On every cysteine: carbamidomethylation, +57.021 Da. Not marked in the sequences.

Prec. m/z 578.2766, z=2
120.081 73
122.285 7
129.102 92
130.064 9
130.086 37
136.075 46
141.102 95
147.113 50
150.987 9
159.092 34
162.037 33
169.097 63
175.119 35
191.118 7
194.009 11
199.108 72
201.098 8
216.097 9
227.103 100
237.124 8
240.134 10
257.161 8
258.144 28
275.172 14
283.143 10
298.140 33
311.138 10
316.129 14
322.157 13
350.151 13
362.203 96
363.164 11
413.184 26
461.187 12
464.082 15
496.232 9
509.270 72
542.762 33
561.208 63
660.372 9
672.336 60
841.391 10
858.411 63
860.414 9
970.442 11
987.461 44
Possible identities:
* APEWYFSQK (firm)
Modified residues: none | Formula: C56H74N12O15 | Theoretical neutral mass: 1154.5397 Da | Precursor mass error: -0.9 ppm | Share of listed intensity explained: 83% | Backbone bonds with an ion: 8 of 8
Labelled peaks:
120.081 73 F immonium
122.285 7 unknown
129.102 92 y1-H2O
130.064 9 unknown
130.086 37 y1-NH3
136.075 46 Y immonium
141.102 95 a2
147.113 50 y1
150.987 9 unknown
159.092 34 W immonium
162.037 33 unknown
169.097 63 b2
175.119 35 unknown
191.118 7 unknown
194.009 11 unknown
199.108 72 int PE-CO
201.098 8 unknown
216.097 9 int SQ
227.103 100 int PE
237.124 8 unknown
240.134 10 unknown
257.161 8 y2-H2O
258.144 28 y2-NH3
275.172 14 y2
283.143 10 int YF-CO
298.140 33 b3
311.138 10 int YF
316.129 14 int EW
322.157 13 int WY-CO
350.151 13 int WY
362.203 96 y3
363.164 11 int FSQ
413.184 26 int PEW
461.187 12 unknown
464.082 15 unknown
496.232 9 unknown
509.270 72 y4
542.762 33 y8^2+
561.208 63 unknown
660.372 9 unknown
672.336 60 y5
841.391 10 y6-NH3
858.411 63 y6
860.414 9 unknown
970.442 11 y7-NH3
987.461 44 y7

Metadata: Source species: Arabidopsis thaliana. The study looks for proteins that interact with the cellulose synthase complex in Arabidopsis. It uses GFP-Trap co-immunoprecipitation from seedlings expressing YFP-CESA6 as bait, with a plasma membrane marker, LTi6b-GFP, as the control, followed by LC-MS/MS. The protein sample was treated with trypsin for digestion. Precursors were fragmented using HCD; instrument: Q Exactive.